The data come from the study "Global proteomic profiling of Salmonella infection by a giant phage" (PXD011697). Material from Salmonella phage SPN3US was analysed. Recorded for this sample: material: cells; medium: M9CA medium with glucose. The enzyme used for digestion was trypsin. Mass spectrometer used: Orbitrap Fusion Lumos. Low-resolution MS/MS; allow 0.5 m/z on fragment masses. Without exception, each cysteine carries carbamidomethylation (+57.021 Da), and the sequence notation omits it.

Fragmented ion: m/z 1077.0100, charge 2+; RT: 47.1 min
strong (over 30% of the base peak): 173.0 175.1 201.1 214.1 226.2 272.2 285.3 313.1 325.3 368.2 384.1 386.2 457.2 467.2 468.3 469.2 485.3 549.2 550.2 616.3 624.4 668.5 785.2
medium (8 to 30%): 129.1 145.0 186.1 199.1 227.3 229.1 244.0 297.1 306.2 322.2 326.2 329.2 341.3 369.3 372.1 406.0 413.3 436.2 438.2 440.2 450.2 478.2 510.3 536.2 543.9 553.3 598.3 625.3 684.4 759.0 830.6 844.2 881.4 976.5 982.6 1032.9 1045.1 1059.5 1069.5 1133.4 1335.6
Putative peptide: TAVNVVGYTDSTGSHDLNM[Oxidation]R
Reliability: 90%
Mods: oxidation on M19
Molecular formula: C88H141N27O34S
Monoisotopic mass: 2151.9855 Da
Bonds covered: 10 of 19
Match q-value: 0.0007
Fragment assignments: {"a(2)": 145.0, "b(2)": 173.0, "y(1)": 175.1, "a(3)": 244.0, "b(3)": 272.2, "y(2)": 322.2, "b(4)-H2O": 368.2, "b(4)": 386.2, "y(3)": 436.2, "a(5)": 457.2, "b(5)-H2O": 467.2, "b(5)": 485.3, "y(4)": 549.2, "b(7)-NH3": 624.4, "y(14)^2+": 785.2, "y(10)": 1133.4, "b(14)-NH3": 1335.6}